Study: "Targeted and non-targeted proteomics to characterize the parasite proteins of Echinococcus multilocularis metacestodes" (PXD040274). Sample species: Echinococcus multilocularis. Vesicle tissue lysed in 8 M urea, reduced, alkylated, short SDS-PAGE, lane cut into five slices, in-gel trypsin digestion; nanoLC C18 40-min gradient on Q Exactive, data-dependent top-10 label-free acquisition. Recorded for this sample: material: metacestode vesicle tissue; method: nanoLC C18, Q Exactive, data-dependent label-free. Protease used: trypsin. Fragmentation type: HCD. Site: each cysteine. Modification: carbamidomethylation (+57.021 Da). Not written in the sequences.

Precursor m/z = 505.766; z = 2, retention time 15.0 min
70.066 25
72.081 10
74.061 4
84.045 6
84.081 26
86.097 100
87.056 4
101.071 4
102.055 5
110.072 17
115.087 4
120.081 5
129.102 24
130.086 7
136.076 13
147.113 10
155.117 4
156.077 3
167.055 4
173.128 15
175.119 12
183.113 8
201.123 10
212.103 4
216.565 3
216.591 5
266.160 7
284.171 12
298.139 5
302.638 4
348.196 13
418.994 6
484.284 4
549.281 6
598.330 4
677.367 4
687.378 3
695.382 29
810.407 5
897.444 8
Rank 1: LSDPNSLHK
Confidence: secure
PTMs: none; Chemical formula: C43H71N13O15; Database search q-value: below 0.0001; Protein match: Expressed conserved protein (EmuJ_000701500, A0A068Y8B9); Position in protein: 110-118; Precursor neutral mass: 1009.517 Da; Order taken from the database: S6-L7
Annotation:
immonium P 70.066
immonium K-NH3 84.081
immonium L/I 86.097
immonium N 87.056
immonium H 110.072
y1-H2O 129.102
y1-NH3 130.086
y1 147.113
a2 173.128
b2-H2O 183.113
b2 201.123
int PN 212.103
y2-H2O 266.160
y2 284.171
b3-H2O 298.139
y6++ 348.196
y4 484.284
y5 598.330
y6-H2O 677.367
y6 695.382
y7 810.407
y8 897.444